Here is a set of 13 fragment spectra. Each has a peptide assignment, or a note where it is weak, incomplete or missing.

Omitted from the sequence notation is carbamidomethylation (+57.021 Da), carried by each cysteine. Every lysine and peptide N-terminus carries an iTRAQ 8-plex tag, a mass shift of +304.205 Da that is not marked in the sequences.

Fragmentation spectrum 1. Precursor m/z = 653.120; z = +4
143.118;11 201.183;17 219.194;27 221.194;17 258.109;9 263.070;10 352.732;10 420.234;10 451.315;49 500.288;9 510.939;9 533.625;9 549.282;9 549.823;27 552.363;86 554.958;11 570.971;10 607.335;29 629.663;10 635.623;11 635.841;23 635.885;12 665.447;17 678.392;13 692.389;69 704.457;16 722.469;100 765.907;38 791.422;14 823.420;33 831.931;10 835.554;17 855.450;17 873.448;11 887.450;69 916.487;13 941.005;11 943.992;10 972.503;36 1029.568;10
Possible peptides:
* DKM(+15.99)VDGLM(+15.99)DQLGLTK as its M+1 isotope | 99%
Modifications: oxidation on M3 and oxidation on M8
Share of listed intensity explained: 72%
Explained peaks: 451.32: y1, 552.36: y2, 665.45: y3, 722.47: y4, 835.55: y5, 420.23: b1, 500.29: b3^2, 549.82: b4^2, 607.34: b5^2, 635.84: b6^2, 692.39: b7^2, 765.91: b8^2, 823.42: b9^2, 887.45: b10^2, 943.99: b11^2, 972.50: b12^2, 704.46: y4-18, 352.73: y4-18^2, 263.07: internal M(+15.99)D

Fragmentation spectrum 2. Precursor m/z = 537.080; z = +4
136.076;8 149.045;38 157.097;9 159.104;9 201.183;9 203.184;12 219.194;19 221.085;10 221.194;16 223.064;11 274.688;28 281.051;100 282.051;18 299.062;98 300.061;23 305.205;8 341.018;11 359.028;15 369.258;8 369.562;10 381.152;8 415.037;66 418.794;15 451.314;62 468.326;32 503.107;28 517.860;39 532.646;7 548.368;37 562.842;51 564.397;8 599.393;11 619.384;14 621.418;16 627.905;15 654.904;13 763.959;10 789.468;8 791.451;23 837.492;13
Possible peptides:
* TQGTKIASEGLK | 99%
Modifications: only the fixed ones
Share of listed intensity explained: 22%
Explained peaks: 451.31: y1, 564.40: y2, 621.42: y3, 837.49: y5, 562.84: b5^2, 619.38: b6^2, 654.90: b7^2, 791.45: b10^2, 305.21: whole tag

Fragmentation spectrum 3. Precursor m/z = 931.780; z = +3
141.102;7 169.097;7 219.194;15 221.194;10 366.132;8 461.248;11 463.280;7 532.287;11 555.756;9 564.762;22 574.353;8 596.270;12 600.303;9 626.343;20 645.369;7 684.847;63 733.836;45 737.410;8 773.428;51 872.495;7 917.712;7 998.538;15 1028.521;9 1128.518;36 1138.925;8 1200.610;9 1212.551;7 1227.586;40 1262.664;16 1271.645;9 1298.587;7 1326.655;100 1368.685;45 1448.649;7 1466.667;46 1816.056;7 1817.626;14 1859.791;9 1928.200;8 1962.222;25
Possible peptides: unidentified

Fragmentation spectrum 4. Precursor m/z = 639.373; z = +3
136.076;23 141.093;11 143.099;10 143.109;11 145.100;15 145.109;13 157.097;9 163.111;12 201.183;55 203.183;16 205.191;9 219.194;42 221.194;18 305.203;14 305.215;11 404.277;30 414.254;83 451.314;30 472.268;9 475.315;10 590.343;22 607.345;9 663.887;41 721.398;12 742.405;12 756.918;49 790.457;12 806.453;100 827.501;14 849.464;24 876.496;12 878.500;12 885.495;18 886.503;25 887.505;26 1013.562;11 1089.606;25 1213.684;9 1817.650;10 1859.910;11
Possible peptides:
* VADISLADYGRK | 99%
Modifications: only the fixed ones
Share of listed intensity explained: 44%
Explained peaks: 451.31: y1, 827.50: y4, 414.25: y4^2, 1013.56: y6, 1213.68: y8, 607.35: y8^2, 663.89: y9^2, 721.40: y10^2, 756.92: y11^2, 404.28: b1, 475.32: b2, 590.34: b3, 790.46: b5, 1089.61: b8, 136.08: Imm-Y, 305.22: whole tag

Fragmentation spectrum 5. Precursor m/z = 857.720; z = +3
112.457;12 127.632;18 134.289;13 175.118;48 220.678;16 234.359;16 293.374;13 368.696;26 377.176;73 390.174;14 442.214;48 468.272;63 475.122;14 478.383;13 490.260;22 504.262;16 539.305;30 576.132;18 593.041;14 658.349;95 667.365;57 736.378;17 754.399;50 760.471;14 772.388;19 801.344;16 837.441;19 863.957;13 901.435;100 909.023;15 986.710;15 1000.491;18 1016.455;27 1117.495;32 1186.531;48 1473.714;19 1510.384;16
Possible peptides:
* YAQSM(+15.99)VSSLS(+79.97)TDENPAISDR | 75%
* YAQSM(+15.99)VSS(+79.97)LSTDENPAISDR | 10%
* YAQSM(+15.99)VSSLST(+79.97)DENPAISDR | 10%
* YAQSM(+15.99)VS(+79.97)SLSTDENPAISDR | 5%
The peaks do not settle the modification site.
Explained peaks under the best match: 175.12: y1, 377.18: y3, 490.26: y4, 658.35: y6, 772.39: y7, 1016.46: y9, 1117.50: y10, 468.27: b1, 539.31: b2, 667.37: b3, 754.40: b4, 901.44: b5, 1000.49: b6, 442.21: y8-18^2, 1186.53: y11-98, 736.38: b4-18, 837.44: b5-64

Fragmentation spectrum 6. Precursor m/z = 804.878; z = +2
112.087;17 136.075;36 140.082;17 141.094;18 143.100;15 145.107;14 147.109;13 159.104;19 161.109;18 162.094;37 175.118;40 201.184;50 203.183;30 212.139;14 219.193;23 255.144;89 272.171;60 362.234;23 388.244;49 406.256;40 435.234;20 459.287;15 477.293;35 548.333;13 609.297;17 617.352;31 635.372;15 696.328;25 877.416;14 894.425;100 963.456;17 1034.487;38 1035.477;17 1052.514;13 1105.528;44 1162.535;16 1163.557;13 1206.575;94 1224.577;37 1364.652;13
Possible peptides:
* TAAS(+79.97)PTSSSYPR | 95%
Modifications: phosphorylation on S4
Share of listed intensity explained: 54%
Explained peaks: 175.12: y1, 272.17: y2, 435.23: y3, 609.30: y5, 696.33: y6, 894.43: y8, 406.26: b1, 477.29: b2, 548.33: b3, 255.14: y2-17, 963.46: y9-98, 1034.49: y10-98, 1105.53: y11-98, 459.29: b2-18, 617.35: b4-98, 112.09: Imm-R-17, 136.08: Imm-Y, 1035.48: y10-98 iso1

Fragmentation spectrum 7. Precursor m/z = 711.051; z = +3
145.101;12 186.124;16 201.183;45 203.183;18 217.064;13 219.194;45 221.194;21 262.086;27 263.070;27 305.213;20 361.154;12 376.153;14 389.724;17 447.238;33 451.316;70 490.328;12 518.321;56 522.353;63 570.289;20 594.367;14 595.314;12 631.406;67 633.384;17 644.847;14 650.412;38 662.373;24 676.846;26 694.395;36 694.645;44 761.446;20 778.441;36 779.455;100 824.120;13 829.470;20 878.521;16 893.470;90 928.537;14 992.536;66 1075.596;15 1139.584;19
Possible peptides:
* GGVIM(+15.99)DVM(+15.99)NVEQAK | 99%
Modifications: oxidation on M5 and oxidation on M8
Share of listed intensity explained: 64%
Explained peaks: 451.32: y1, 522.35: y2, 650.41: y3, 779.46: y4, 878.52: y5, 518.32: b3, 631.41: b4, 778.44: b5, 893.47: b6, 992.54: b7, 633.38: y3-17, 761.45: y4-18, 1075.60: y7-64, 829.47: b6-64, 928.54: b7-64, 490.33: a3, 262.09: internal M(+15.99)N, 263.07: internal M(+15.99)D, 361.15: internal VM(+15.99)N, 376.15: internal IM(+15.99)D, 305.21: whole tag

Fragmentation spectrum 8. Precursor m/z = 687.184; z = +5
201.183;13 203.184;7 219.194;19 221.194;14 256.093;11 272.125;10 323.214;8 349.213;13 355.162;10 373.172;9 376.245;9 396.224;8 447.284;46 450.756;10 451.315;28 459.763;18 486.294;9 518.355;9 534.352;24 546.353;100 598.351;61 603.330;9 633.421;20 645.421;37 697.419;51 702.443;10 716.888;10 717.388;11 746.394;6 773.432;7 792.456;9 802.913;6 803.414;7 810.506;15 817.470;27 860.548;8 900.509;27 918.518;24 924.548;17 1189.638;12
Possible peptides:
* AAVVGDTVGDPFKDTSGPALNIVM(+15.99)K as its M+1 isotope | 98%
Modifications: oxidation on M24
Share of listed intensity explained: 77%
Explained peaks: 451.32: y1, 598.35: y2, 697.42: y3, 349.21: y3^2, 810.51: y4, 924.55: y5, 376.25: b1, 447.28: b2, 546.35: b3, 645.42: b4, 702.44: b5, 817.47: b6, 918.52: b7, 1189.64: b10, 534.35: y2-64, 633.42: y3-64, 860.55: y5-64, 900.51: b7-18, 518.36: a3, 272.13: internal VGD, 373.17: internal VGDT, 396.22: internal PALN, 792.46: internal DPFK

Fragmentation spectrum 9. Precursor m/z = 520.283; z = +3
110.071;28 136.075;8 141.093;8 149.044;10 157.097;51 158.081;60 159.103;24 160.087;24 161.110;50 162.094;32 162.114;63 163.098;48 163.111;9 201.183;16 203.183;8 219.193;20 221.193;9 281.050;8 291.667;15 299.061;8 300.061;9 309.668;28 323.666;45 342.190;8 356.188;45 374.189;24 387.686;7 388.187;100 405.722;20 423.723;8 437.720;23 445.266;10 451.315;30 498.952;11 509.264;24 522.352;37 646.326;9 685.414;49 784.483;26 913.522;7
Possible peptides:
* GM(+15.99)HEVYAK | 99%
Modifications: oxidation on M2
Share of listed intensity explained: 40%
Explained peaks: 451.32: y1, 522.35: y2, 685.41: y3, 784.48: y4, 913.52: y5, 509.26: b2, 646.33: b3, 323.67: b3^2, 388.19: b4^2, 437.72: b5^2, 445.27: b2-64, 498.95: prec-64^3, 110.07: Imm-H, 136.08: Imm-Y

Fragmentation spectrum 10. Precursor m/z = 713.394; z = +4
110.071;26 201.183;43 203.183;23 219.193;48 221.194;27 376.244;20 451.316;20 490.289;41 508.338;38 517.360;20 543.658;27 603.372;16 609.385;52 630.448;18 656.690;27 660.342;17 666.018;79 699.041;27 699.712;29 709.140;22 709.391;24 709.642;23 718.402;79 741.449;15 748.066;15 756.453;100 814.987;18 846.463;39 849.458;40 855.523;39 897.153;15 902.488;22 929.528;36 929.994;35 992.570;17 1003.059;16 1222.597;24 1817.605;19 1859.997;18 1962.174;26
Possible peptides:
* ANLDQFNDFGKHVFTGK | 99%
Modifications: only the fixed ones
Share of listed intensity explained: 68%
Explained peaks: 451.32: y1, 508.34: y2, 609.39: y3, 756.45: y4, 855.52: y5, 992.57: y6, 741.45: y8^2, 814.99: y9^2, 543.66: y9^3, 929.53: y11^2, 1003.06: y12^2, 376.24: b1, 490.29: b2, 603.37: b3, 718.40: b4, 846.46: b5, 1222.60: b8, 929.99: b11^2, 666.02: b12^3, 699.04: b13^3, 748.07: b14^3, 709.14: prec-17^4, 110.07: Imm-H, 709.39: prec-17^4 iso1, 709.64: prec-17^4 iso2

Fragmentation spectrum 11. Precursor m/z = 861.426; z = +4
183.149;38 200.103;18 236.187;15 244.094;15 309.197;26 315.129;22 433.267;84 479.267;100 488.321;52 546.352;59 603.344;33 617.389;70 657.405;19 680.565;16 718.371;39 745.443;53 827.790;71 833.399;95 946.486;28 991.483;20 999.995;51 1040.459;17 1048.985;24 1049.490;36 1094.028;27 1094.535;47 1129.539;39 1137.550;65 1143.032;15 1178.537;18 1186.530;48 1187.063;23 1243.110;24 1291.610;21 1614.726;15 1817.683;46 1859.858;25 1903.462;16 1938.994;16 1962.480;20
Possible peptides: no confident match

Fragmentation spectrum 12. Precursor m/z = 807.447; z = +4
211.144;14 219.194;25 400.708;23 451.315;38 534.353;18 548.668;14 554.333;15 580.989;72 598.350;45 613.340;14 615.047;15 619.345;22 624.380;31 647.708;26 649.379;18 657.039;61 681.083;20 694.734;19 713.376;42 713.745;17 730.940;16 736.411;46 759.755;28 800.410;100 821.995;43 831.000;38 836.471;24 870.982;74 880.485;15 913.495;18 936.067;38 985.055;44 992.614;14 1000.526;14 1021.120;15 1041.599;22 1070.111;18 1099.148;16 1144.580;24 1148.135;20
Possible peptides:
* KEQRLS(+79.97)QLSPLLGSSLSDM(+15.99)K as its M+1 isotope | 90%
* KEQRLSQLS(+79.97)PLLGSSLSDM(+15.99)K as its M+1 isotope | 10%
The peaks do not settle the modification site.
Modifications: phosphorylation on S6 and oxidation on M19
Share of listed intensity explained: 72%
Explained peaks under the best match: 451.32: y1, 598.35: y2, 713.38: y3, 800.41: y4, 400.71: y4^2, 913.50: y5, 1000.53: y6, 1144.58: y8, 836.47: b8^2, 619.35: b10^3, 985.06: b11^2, 657.04: b11^3, 1041.60: b12^2, 694.73: b12^3, 1070.11: b13^2, 713.75: b13^3, 534.35: y2-64, 649.38: y3-64, 736.41: y4-64, 730.94: b7-98^2, 831.00: b9-98^2, 870.98: b9-18^2, 936.07: b11-98^2, 992.61: b12-98^2, 1021.12: b13-98^2, 1148.14: b15-18^2, 211.14: internal PL

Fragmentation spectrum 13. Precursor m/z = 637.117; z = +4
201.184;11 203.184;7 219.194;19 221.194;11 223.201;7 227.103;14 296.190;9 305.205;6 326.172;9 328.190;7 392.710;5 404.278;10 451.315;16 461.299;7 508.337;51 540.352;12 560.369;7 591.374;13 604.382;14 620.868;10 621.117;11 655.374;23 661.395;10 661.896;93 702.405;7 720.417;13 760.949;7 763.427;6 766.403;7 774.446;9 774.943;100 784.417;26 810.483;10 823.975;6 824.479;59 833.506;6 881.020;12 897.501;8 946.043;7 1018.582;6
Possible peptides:
* VGVSKQDPEVIEM(+15.99)GK as its M+1 isotope | 99%
Modifications: oxidation on M13
Share of listed intensity explained: 82%
Explained peaks: 451.32: y1, 508.34: y2, 655.37: y3, 328.19: y3^2, 784.42: y4, 392.71: y4^2, 897.50: y5, 404.28: b1, 461.30: b2, 560.37: b3, 540.35: b5^2, 604.38: b6^2, 661.90: b7^2, 774.94: b9^2, 824.48: b10^2, 881.02: b11^2, 591.37: y3-64, 296.19: y3-64^2, 720.42: y4-64, 766.40: y4-18, 833.51: y5-64, 620.87: prec-64^4, 227.10: internal PE, 326.17: internal PEV, 763.43: internal SKQD, 621.12: prec-64^4 iso1

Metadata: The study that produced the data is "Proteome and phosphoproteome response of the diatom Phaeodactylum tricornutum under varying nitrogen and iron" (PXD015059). Sample: Phaeodactylum tricornutum. MS used: LTQ Orbitrap Velos.